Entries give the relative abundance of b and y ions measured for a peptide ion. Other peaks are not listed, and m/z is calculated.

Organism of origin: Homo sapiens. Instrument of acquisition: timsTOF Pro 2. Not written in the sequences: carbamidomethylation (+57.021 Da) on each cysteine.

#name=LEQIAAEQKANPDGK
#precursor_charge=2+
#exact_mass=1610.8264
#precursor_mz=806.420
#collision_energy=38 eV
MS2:
204.134 = 572 y2; 371.193 = 541 b3; 416.214 = 520 y4; 484.277 = 219 b4; 530.257 = 999 y5; 555.314 = 874 b5; 601.294 = 666 y6; 626.351 = 489 b6; 729.389 = 135 y7; 755.393 = 489 b7
857.448 = 468 y8; 883.452 = 229 b8; 986.490 = 250 y9; 1057.527 = 510 y10; 1128.564 = 291 y11; 1196.627 = 104 b11; 1241.648 = 239 y12; 1369.707 = 104 y13; 1408.707 = 603 b13; 1465.728 = 239 b14
//

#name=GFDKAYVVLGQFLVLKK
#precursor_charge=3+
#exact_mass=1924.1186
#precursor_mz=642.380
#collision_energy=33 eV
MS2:
275.208 = 773 y2; 320.124 = 146 b3; 341.663 = 853 b6^2+; 374.260 = 480 y6^2+; 388.292 = 333 y3; 440.732 = 706 b8^2+; 487.360 = 799 y4; 497.274 = 919 b9^2+; 519.256 = 746 b5; 523.342 = 333 y9^2+
600.444 = 133 y5; 682.320 = 653 b6; 747.513 = 493 y6; 781.388 = 613 b7; 875.571 = 133 y7; 880.456 = 693 b8; 932.593 = 999 y8; 1045.677 = 306 y9; 1144.745 = 573 y10; 1243.814 = 146 y11
//

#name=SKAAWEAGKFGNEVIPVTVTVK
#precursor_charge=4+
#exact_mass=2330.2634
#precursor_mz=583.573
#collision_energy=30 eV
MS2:
216.134 = 584 b2; 272.648 = 273 b5^2+; 287.171 = 443 b3; 337.169 = 424 b6^2+; 347.229 = 877 y3; 358.208 = 396 b4; 372.237 = 537 y7^2+; 446.297 = 226 y4; 538.780 = 104 b10^2+; 544.288 = 94 b5
547.345 = 603 y5; 624.312 = 217 b12^2+; 646.413 = 94 y6; 673.330 = 94 b6; 688.833 = 895 b13^2+; 738.367 = 368 b14^2+; 743.466 = 999 y7; 744.367 = 396 b7; 801.389 = 198 b8; 856.550 = 207 y8
929.484 = 132 b9
//

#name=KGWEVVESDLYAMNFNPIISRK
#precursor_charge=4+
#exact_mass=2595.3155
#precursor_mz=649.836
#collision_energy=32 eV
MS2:
414.716 = 263 b7^2+; 501.246 = 274 b4; 515.746 = 285 b9^2+; 544.814 = 505 y9^2+; 572.288 = 428 b10^2+; 600.314 = 999 b5; 610.334 = 604 y10^2+; 616.414 = 285 y5; 645.853 = 384 y11^2+; 699.382 = 406 b6
713.467 = 450 y6; 727.385 = 263 y12^2+; 827.510 = 560 y7; 828.425 = 571 b7; 884.956 = 351 y15^2+; 915.457 = 461 b8; 949.477 = 307 y16^2+; 974.578 = 263 y8; 1030.484 = 110 b9; 1088.621 = 274 y9
1143.568 = 340 b10; 1290.699 = 110 y11
//

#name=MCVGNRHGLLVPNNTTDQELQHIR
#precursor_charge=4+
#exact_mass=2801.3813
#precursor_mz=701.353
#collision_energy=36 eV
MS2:
277.164 = 686 y4^2+; 288.203 = 84 y2; 292.078 = 252 b2; 333.706 = 191 y5^2+; 425.262 = 191 y3; 456.700 = 663 b8^2+; 513.242 = 999 b9^2+; 553.320 = 473 y4; 562.211 = 328 b5; 569.784 = 244 b10^2+
570.294 = 511 y9^2+; 619.318 = 732 b11^2+; 620.818 = 305 y10^2+; 666.405 = 359 y5; 718.312 = 183 b6; 724.866 = 420 b13^2+; 783.387 = 153 y13^2+; 795.447 = 229 y6; 832.921 = 320 y14^2+; 912.393 = 412 b8
923.506 = 252 y7; 940.449 = 297 b17^2+; 1038.533 = 191 y8; 1068.999 = 290 b19^2+; 1138.561 = 366 b10; 1139.580 = 160 y9; 1237.629 = 336 b11; 1240.628 = 381 y10; 1354.671 = 84 y11; 1448.725 = 336 b13
1468.714 = 99 y12; 1565.767 = 76 y13
//

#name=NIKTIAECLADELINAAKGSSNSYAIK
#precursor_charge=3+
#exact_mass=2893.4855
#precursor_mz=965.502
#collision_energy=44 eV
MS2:
356.229 = 141 b3; 457.277 = 408 b4; 494.297 = 183 y4; 563.299 = 746 y11^2+; 570.361 = 718 b5; 598.817 = 788 y12^2+; 615.313 = 141 b11^2+; 641.398 = 535 b6; 655.839 = 324 y13^2+; 736.377 = 141 b13^2+
869.436 = 338 y8; 885.459 = 324 b16^2+; 926.458 = 295 y9; 926.476 = 141 y18^2+; 1043.555 = 338 b9; 1054.553 = 141 y10; 1063.033 = 999 y20^2+; 1100.568 = 295 b21^2+; 1125.590 = 394 y11; 1163.073 = 464 y22^2+
1196.627 = 169 y12; 1219.615 = 338 y23^2+; 1270.139 = 605 y24^2+
//

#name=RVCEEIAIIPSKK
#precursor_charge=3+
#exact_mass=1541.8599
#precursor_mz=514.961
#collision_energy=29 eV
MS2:
230.150 = 166 y4^2+; 256.177 = 29 b2; 275.208 = 122 y2; 337.650 = 99 b5^2+; 343.234 = 60 y6^2+; 362.240 = 138 y3; 394.192 = 57 b6^2+; 416.207 = 193 b3; 429.711 = 31 b7^2+; 459.293 = 999 y4
545.250 = 395 b4; 572.377 = 265 y5; 674.293 = 765 b5; 685.461 = 114 y6; 756.498 = 219 y7; 787.377 = 151 b6; 858.414 = 159 b7; 869.582 = 109 y8; 971.498 = 29 b8; 1084.582 = 31 b9
//

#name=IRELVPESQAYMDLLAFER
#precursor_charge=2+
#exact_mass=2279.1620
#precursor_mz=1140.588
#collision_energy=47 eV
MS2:
522.267 = 396 y4; 748.435 = 716 y6; 837.483 = 999 b7; 1443.694 = 735 y12; 1645.825 = 207 b14
//

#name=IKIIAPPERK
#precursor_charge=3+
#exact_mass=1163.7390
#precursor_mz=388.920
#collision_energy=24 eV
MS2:
242.186 = 349 b2; 303.214 = 268 y2; 313.685 = 537 y5^2+; 349.203 = 583 y6^2+; 355.270 = 168 b3; 432.257 = 315 y3; 526.335 = 74 y9^2+; 529.309 = 999 y4; 539.392 = 597 b5; 626.362 = 986 y5
697.399 = 610 y6; 810.483 = 355 y7
//

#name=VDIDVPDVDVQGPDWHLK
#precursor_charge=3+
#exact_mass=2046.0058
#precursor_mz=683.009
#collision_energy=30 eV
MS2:
328.187 = 90 b3; 443.214 = 180 b4; 583.335 = 278 y4; 753.373 = 999 y13^2+; 754.362 = 105 b7; 795.415 = 180 y6; 852.436 = 113 y7; 860.420 = 195 y15^2+; 1079.563 = 203 y9; 1194.590 = 338 y10
1408.686 = 83 y12
//